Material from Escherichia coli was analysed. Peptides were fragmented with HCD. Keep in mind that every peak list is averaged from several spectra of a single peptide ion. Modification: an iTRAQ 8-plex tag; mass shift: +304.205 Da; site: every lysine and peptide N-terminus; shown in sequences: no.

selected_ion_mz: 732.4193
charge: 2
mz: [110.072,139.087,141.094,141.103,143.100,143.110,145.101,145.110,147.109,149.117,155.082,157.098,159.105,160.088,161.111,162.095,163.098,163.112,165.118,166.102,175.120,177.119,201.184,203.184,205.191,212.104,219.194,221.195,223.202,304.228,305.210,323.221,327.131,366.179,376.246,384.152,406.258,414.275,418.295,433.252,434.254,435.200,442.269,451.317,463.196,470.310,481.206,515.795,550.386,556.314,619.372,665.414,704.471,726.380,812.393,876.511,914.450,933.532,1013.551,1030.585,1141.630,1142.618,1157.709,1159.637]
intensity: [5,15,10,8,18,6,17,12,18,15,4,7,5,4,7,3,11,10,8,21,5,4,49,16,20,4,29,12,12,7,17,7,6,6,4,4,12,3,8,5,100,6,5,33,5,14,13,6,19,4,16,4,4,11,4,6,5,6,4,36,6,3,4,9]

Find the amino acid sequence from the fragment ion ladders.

The neutral mass calculated from the precursor m/z 732.4193 and charge 2+ is 1462.824 Da.

y ladder (C-terminus first), start = water + proton (19.018):
y1 451.317: +432.299 = K(+304.21)
y2 550.386: +99.069 = V
y3 665.414: +115.028 = D
y5 876.511: +211.097 = a gap that fits N + P (order open)
y6 933.532: +57.021 = G
y7 1030.585: +97.053 = P
From: last y ion; to: whole peptide (MH+); difference: 433.25 = E with the terminal +304.21

Reading from the N-terminal end, the b series starts at a proton (1.007):
b1 434.254: +433.247 = E with the terminal +304.21
b? 914.450: +480.196 = a gap, left open
Mass difference, last b ion to MH+ minus H2O: 531.37 = a gap that fits K(+304.21) + V (order open)

The steps fix EPG[211.097]DVK, where a mass stands for residues that they leave open.

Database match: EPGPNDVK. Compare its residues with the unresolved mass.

PN weighs 211.096, for the gap of 211.097.
The whole peptide comes to 1462.824 Da, against 1462.824 measured.

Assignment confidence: 99%
Explained peaks:
ion	m/z
tag ion	305.210
internal PND	327.131
internal PGPN	366.179
internal GPND	384.152
a1	406.258
b1	434.254
y1	451.317
internal PGPND	481.206
y7²⁺	515.795
y2	550.386
y3	665.414
y5	876.511
b6	914.450
y6	933.532
y7	1030.585